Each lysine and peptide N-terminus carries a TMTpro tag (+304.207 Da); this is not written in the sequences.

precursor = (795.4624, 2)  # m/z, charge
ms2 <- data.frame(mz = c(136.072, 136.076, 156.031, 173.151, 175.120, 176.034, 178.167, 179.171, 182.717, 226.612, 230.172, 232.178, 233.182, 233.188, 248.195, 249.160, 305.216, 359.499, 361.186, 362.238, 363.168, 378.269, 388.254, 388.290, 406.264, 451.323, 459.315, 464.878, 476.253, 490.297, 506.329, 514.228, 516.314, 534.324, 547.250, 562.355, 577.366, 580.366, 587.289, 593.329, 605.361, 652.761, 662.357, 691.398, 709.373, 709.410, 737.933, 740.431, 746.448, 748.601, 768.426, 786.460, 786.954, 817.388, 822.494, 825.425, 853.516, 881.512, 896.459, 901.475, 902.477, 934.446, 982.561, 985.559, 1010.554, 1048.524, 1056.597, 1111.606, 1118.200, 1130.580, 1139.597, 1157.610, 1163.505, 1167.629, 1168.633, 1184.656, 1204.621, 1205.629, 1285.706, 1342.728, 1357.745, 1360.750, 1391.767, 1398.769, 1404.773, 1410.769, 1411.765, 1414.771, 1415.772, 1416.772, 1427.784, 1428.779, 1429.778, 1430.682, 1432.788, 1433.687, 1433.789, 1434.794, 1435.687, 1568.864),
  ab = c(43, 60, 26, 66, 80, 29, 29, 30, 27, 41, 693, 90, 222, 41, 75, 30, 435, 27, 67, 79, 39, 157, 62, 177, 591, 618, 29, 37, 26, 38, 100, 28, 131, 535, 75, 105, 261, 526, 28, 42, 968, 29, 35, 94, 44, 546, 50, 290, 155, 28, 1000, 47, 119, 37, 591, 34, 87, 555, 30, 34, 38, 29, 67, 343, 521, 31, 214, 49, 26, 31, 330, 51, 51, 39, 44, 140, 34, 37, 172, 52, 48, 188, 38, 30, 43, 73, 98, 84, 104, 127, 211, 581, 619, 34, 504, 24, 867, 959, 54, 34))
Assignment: TQAYLEEK
ID confidence: 0.99
Monoisotopic mass: 1588.8958 Da; Precursor mass error: +9.1 ppm; Share of listed intensity explained: 55%; Cleavages seen: 7 of 7; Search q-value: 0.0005; Stretches of unproven order: none
Fragment assignments:
| m/z | ion |
|---|---|
| 136.076 | imm(Y) |
| 305.216 | intact tag |
| 363.168 | int. QAY |
| 378.269 | a1 |
| 406.264 | b1 |
| 451.323 | y1 |
| 476.253 | int. QAYL |
| 506.329 | a2 |
| 516.314 | b2-H2O |
| 534.324 | b2 |
| 562.355 | y2-H2O |
| 577.366 | a3 |
| 580.366 | y2 |
| 605.361 | b3 |
| 691.398 | y3-H2O |
| 709.410 | y3 |
| 740.431 | a4 |
| 768.426 | b4 |
| 786.460 | prec-H2O 2+ |
| 786.954 | prec-NH3 2+ |
| 822.494 | y4 |
| 853.516 | a5 |
| 881.512 | b5 |
| 982.561 | a6 |
| 985.559 | y5 |
| 1010.554 | b6 |
| 1056.597 | y6 |
| 1111.606 | a7 |
| 1139.597 | b7 |
| 1167.629 | y7-NH3 |
| 1168.633 | y7-NH3 M+1 |
| 1184.656 | y7 |

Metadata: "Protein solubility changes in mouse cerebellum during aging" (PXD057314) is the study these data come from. Material from Mus musculus was analysed. The sample: run type: fraction series; material: cerebellum; fraction: 64. Protein cleavage by trypsin. Run on Orbitrap Exploris 480, fragmented with HCD.